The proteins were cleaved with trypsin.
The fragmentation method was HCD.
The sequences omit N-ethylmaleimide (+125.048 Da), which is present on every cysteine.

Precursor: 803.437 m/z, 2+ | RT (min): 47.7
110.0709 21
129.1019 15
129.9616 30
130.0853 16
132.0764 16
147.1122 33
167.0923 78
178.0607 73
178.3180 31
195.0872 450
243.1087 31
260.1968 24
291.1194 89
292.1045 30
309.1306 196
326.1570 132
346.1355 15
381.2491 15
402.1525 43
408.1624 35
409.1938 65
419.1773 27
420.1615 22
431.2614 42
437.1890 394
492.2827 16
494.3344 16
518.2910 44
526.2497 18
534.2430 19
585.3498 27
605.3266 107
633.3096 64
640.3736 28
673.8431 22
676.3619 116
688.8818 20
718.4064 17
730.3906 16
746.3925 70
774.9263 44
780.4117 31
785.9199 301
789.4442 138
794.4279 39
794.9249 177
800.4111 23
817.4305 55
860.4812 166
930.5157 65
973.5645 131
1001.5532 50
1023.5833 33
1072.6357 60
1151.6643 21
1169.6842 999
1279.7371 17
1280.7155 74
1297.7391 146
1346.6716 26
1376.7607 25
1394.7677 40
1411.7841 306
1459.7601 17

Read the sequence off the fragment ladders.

With a charge of 2+, the precursor at m/z 803.437 amounts to 1604.859 Da as a neutral molecule.

y ions, from the C-terminus, starting at water plus a proton (19.018):
y1 147.1122: +128.0944 = K
y2 260.1968: +113.0846 = L/I
y4 431.2614: +171.0646 = a mass that would fit G + N
y5 518.2910: +87.0296 = S
y6 605.3266: +87.0356 = S
y7 676.3619: +71.0353 = A
y8 789.4442: +113.0823 = L/I
y9 860.4812: +71.0370 = A
y10 973.5645: +113.0833 = L/I
y11 1072.6357: +99.0712 = V
y12 1169.6842: +97.0485 = P
y13 1297.7391: +128.0549 = Q
y14 1411.7841: +114.0450 = N
End of the y ladder to MH+: 194.08 = a mass that would fit G + H

b-ion ladder, read starting at the N-terminus, from a single proton (1.007):
b2 195.0872: +194.0799 = a mass that would fit G + H
b3 309.1306: +114.0434 = N
b4 437.1890: +128.0584 = Q
b5 534.2430: +97.0540 = P
b6 633.3096: +99.0666 = V
b7 746.3925: +113.0829 = L/I
b8 817.4305: +71.0380 = A
b9 930.5157: +113.0852 = L/I
b10 1001.5532: +71.0375 = A
b 1346.6716: +345.1184 = a stretch of undetermined residues
b 1459.7601: +113.0885 = L/I
Last b -> MH+ - H2O (whole peptide): 128.10 = K

Partial sequence: [194.0799 Da]NQPVLALASS[171.0646 Da]LK. Leu and Ile weigh the same, so both are written L.

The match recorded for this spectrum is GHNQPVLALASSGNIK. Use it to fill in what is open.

GH weighs 194.080, for the gap of 194.0799.
GN weighs 171.064, for the gap of 171.0646.
Peptide mass: 1604.863 Da (calculated).

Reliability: 0.99
Fragment ions: y(1) +K (147.1122), y(2) +I (260.1968), y(4) +GN (431.2614), y(5) +S (518.2910), y(6) +S (605.3266), y(7) +A (676.3619), y(8) +L (789.4442), y(9) +A (860.4812), y(10) +L (973.5645), y(11) +V (1072.6357), y(12) +P (1169.6842), y(12)^2+ (585.3498), y(13) +Q (1297.7391), y(14) +N (1411.7841), y(15)^2+ +H (774.9263), b(2) +GH (195.0872), b(3) +N (309.1306), b(4) +Q (437.1890), b(5) +P (534.2430), b(6) +V (633.3096), b(7) +L (746.3925), b(8) +A (817.4305), b(9) +L (930.5157), b(10) +A (1001.5532), b(14) (1346.6716), b(14)^2+ (673.8431), b(15) +I (1459.7601), b(15)^2+ (730.3906), y(1)-18 (129.1019), y(1)-17 (130.0853), y(12)-18 (1151.6643), y(13)-18 (1279.7371), y(13)-17 (1280.7155), y(13)-18^2+ (640.3736), y(14)-17 (1394.7677), b(3)-18 (291.1194), b(3)-17 (292.1045), b(4)-18 (419.1773), b(4)-17 (420.1615), b(8)-17 (800.4111), a(2) (167.0923), a(4) (409.1938), precursor-18^2+ (794.4279), precursor-17^2+ (794.9249), internal-NQ (243.1087), internal-SSGN (346.1355), internal-PVLA (381.2491), internal-PVLAL (494.3344), immonium H (110.0709)